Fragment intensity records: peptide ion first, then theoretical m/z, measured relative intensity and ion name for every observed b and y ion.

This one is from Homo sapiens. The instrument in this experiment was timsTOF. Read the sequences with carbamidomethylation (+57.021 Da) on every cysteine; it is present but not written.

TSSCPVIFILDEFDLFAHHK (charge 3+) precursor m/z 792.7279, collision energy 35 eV
1371.669 : 4172 "y11"
1258.585 : 3682 "y10"
1138.064 : 2639 "y19++"
1094.548 : 4724 "y18++"
1051.032 : 5889 "y17++"
1014.516 : 5151 "y8"
971.017 : 7422 "y16++"
922.491 : 4478 "y15++"
892.423 : 4602 "b8"
872.956 : 8101 "y14++"
867.447 : 10000 "y7"
816.414 : 3743 "y13++"
752.420 : 6812 "y6"
745.355 : 2208 "b7"
742.880 : 3066 "y12++"
639.336 : 6992 "y5"
632.271 : 2515 "b6"
533.202 : 5645 "b5"
492.268 : 8345 "y4"
436.150 : 3435 "b4"
421.231 : 3621 "y3"
276.119 : 3435 "b3"

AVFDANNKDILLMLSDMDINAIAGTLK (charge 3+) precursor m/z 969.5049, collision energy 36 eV
1558.830 : 1316 "b14"
1461.762 : 2106 "y14"
1445.746 : 1015 "b13"
1348.678 : 902 "y13"
1324.159 : 3796 "b25++"
1314.705 : 2632 "b12"
1273.635 : 2668 "b24++"
1261.646 : 1466 "y12"
1209.606 : 5112 "b22++"
1201.621 : 2368 "b11"
1153.064 : 4548 "b21++"
1146.619 : 2368 "y11"
1117.545 : 1804 "b20++"
1088.537 : 2969 "b10"
1060.524 : 2708 "b19++"
1015.578 : 2068 "y10"
1003.982 : 4324 "b18++"
975.453 : 1504 "b9"
900.551 : 1804 "y9"
880.948 : 3196 "b16++"
860.426 : 940 "b8"
823.435 : 1354 "b15++"
787.467 : 1730 "y8"
779.919 : 3835 "b14++"
732.331 : 1804 "b7"
731.385 : 4060 "y14++"
723.376 : 3835 "b13++"
674.842 : 2294 "y13++"
657.856 : 10000 "b12++"
602.387 : 1542 "y6"
601.314 : 5073 "b11++"
544.772 : 4812 "b10++"
489.303 : 1880 "y5"
418.266 : 2180 "y4"
361.245 : 3760 "y3"

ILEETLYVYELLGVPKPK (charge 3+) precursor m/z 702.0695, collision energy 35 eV
1405.809 : 4011 "y12"
1253.630 : 1337 "b10"
1242.746 : 5234 "y11"
1143.677 : 6455 "y10"
996.059 : 10000 "y17++"
980.614 : 1919 "y9"
961.524 : 4709 "b8"
939.517 : 3489 "y16++"
931.021 : 6338 "b16++"
874.995 : 4768 "y15++"
862.456 : 3372 "b7"
851.571 : 4243 "y8"
810.474 : 8374 "y14++"
759.950 : 2966 "y13++"
738.487 : 3779 "y7"
703.408 : 9360 "y12++"
699.392 : 6455 "b6"
625.403 : 9243 "y6"
586.308 : 4419 "b5"
568.382 : 4478 "y5"
485.261 : 6802 "b4"
469.313 : 9419 "y4"
356.218 : 4128 "b3"
244.166 : 3489 "y2"
227.175 : 3953 "b2"

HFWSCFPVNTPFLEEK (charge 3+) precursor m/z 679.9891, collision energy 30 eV
1173.615 : 7974 "y10"
1076.562 : 6216 "y9"
1061.466 : 3918 "b8"
977.494 : 1959 "y8"
865.345 : 6353 "b6"
863.451 : 3040 "y7"
762.403 : 10000 "y6"
718.277 : 3445 "b5"
687.308 : 4729 "b11++"
638.782 : 7432 "b10++"
587.311 : 8447 "y10++"
518.282 : 3242 "y4"
471.214 : 5947 "b3"
433.176 : 5947 "b6++"

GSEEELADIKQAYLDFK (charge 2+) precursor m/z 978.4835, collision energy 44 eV
1662.786 : 3875 "b15"
1547.759 : 10000 "b14"
1311.694 : 7251 "y11"
884.451 : 7627 "y7"
756.393 : 7998 "y6"
409.208 : 6250 "y3"
294.181 : 8125 "y2"

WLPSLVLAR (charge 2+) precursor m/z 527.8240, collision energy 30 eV
868.561 : 1101 "y8"
755.477 : 10000 "y7"
658.425 : 2942 "y6"
571.393 : 2081 "y5"
484.255 : 694 "b4"
458.309 : 2505 "y4"
359.240 : 1689 "y3"
300.171 : 1659 "b2"

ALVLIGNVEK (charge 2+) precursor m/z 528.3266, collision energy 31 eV
984.609 : 6855 "y9"
871.525 : 7773 "y8"
772.456 : 10000 "y7"
659.372 : 7373 "y6"
546.288 : 3142 "y5"
489.267 : 2742 "y4"
397.281 : 4458 "b4"
375.224 : 4629 "y3"
284.197 : 6343 "b3"
276.155 : 3142 "y2"

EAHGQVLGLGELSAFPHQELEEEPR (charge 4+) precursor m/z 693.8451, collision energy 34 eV
1263.596 : 4819 "y10"
1166.544 : 1897 "y9"
1091.548 : 3127 "b11"
1029.485 : 2563 "y8"
1019.497 : 5591 "y18++"
990.987 : 5386 "y17++"
962.505 : 1897 "b10"
934.445 : 8716 "y16++"
905.934 : 7539 "y15++"
905.484 : 2563 "b9"
901.426 : 3076 "y7"
841.413 : 2205 "y14++"
792.400 : 10000 "b8"
784.871 : 4614 "y13++"
772.384 : 3076 "y6"
755.388 : 1846 "b15++"
741.355 : 2666 "y12++"
735.378 : 8359 "b7"
705.836 : 3589 "y11++"
659.299 : 3743 "y5"
646.336 : 4666 "b13++"
632.302 : 9331 "y10++"
622.294 : 4819 "b6"
583.775 : 5127 "y9++"
546.278 : 7231 "b11++"
530.257 : 3076 "y4"
523.226 : 4050 "b5"
481.756 : 6255 "b10++"
395.167 : 3384 "b4"
338.146 : 3333 "b3"
272.172 : 1948 "y2"

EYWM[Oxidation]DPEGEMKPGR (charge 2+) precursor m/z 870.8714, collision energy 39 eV
1115.515 : 8408 "y10"
1000.488 : 3977 "y9"
774.393 : 5112 "y7"
741.255 : 8066 "b5"
717.371 : 5566 "y6"
626.228 : 9316 "b4"
588.329 : 4431 "y5"
457.288 : 4319 "y4"
329.193 : 10000 "y3"

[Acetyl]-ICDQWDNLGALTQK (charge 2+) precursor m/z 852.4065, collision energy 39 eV
1548.711 : 841 "y13"
1388.680 : 2461 "y12"
1328.594 : 966 "b11"
1273.654 : 4111 "y11"
1215.510 : 1028 "b10"
1145.595 : 4424 "y10"
1144.473 : 2212 "b9"
1087.451 : 1807 "b8"
974.367 : 2803 "b7"
959.516 : 3240 "y9"
844.489 : 4705 "y8"
745.297 : 3208 "b5"
730.446 : 4673 "y7"
617.362 : 10000 "y6"
560.340 : 2212 "y5"
559.218 : 7974 "b4"
489.303 : 3115 "y4"
431.159 : 3428 "b3"
376.219 : 2803 "y3"
316.133 : 1869 "b2"
275.171 : 4360 "y2"

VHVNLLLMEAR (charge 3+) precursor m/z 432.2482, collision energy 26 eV
732.407 : 6860 "y6"
676.414 : 7354 "b6"
619.323 : 10000 "y5"
563.330 : 6470 "b5"
506.239 : 5786 "y4"
450.246 : 8628 "b4"
375.199 : 6372 "y3"
336.203 : 8921 "b3"
246.156 : 9512 "y2"

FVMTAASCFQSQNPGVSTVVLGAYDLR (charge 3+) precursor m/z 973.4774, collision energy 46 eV
1472.630 : 1852 "b13"
1446.795 : 1641 "y14"
1292.721 : 2856 "y12"
1230.528 : 3440 "b11"
1193.652 : 6982 "y11"
1185.081 : 6772 "y22++"
1143.496 : 4868 "b10"
1106.620 : 6719 "y10"
1005.573 : 6348 "y9"
906.504 : 10000 "y8"
868.369 : 1323 "b8"
807.436 : 4443 "y7"
780.923 : 6294 "y15++"
723.901 : 6562 "y14++"
708.339 : 5767 "b7"
694.352 : 8413 "y6"
637.330 : 3386 "y5"
621.307 : 3281 "b6"
566.293 : 2434 "y4"
550.269 : 3228 "b5"
479.232 : 1746 "b4"
403.230 : 2856 "y3"
288.203 : 6611 "y2"

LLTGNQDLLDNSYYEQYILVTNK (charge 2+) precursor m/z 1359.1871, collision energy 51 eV
1520.763 : 5000 "y12"
1197.611 : 3438 "b11"
978.562 : 10000 "y8"
968.541 : 5938 "b9"
855.457 : 3958 "b8"
850.503 : 5000 "y7"
742.373 : 5415 "b7"
627.346 : 8438 "b6"
574.356 : 9062 "y5"
461.272 : 6250 "y4"
362.203 : 5415 "y3"